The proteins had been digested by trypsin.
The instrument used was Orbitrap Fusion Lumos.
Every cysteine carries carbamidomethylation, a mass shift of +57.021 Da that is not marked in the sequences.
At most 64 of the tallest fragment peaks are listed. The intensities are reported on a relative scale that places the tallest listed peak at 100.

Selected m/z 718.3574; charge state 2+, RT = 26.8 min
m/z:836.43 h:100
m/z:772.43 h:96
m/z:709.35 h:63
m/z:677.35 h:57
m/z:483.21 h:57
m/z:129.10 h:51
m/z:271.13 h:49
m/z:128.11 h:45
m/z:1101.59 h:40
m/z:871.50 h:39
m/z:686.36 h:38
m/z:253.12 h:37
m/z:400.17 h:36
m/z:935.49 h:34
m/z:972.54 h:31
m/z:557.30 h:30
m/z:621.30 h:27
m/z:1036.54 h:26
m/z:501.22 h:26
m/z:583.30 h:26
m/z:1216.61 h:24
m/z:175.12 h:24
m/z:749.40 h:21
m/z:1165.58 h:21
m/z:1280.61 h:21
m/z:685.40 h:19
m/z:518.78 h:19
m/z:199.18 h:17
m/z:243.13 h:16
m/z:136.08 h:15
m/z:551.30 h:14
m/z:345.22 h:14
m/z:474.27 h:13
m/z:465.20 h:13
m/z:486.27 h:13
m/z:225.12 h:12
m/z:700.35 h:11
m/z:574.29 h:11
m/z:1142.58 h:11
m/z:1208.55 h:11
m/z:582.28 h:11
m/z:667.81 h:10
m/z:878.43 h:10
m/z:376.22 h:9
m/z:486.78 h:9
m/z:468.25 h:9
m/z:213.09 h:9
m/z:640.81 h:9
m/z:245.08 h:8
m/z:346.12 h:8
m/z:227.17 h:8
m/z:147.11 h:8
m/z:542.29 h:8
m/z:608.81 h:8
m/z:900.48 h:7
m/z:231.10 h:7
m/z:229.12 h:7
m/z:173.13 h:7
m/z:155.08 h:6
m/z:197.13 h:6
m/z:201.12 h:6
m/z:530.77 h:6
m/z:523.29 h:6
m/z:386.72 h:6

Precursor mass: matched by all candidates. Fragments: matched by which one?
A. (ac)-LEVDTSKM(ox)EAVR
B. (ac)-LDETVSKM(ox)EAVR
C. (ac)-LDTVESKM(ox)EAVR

B, namely (ac)-LDETVSKM(ox)EAVR. Matched b and y ions stand at 8 for A, 17 for B and 11 for C.

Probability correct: 0.90
Fragment annotation:
* 128.11 = a1
* 173.13 = internal TV-CO
* 175.12 = y1
* 201.12 = internal TV
* 213.09 = internal ET-H2O
* 231.10 = internal ET
* 243.13 = a2
* 245.08 = internal DE
* 253.12 = b2-H2O
* 271.13 = b2
* 345.22 = y3
* 346.12 = internal DET
* 400.17 = b3
* 468.25 = y8 2+
* 474.27 = y4
* 483.21 = b4-H2O
* 486.78 = y9-CH4SO 2+
* 501.22 = b4
* 518.78 = y9 2+
* 551.30 = y10-CH4SO 2+
* 557.30 = y5-CH4SO
* 574.29 = y10-H2O 2+
* 582.28 = b5-H2O
* 583.30 = y10 2+
* 608.81 = y11-CH4SO 2+
* 621.30 = y5
* 640.81 = y11 2+
* 685.40 = y6-CH4SO
* 686.36 = precursor-CH4SO 2+
* 709.35 = precursor-H2O 2+
* 749.40 = y6
* 772.43 = y7-CH4SO
* 836.43 = y7
* 871.50 = y8-CH4SO
* 935.49 = y8
* 972.54 = y9-CH4SO
* 1036.54 = y9
* 1101.59 = y10-CH4SO
* 1165.58 = y10
* 1216.61 = y11-CH4SO
* 1280.61 = y11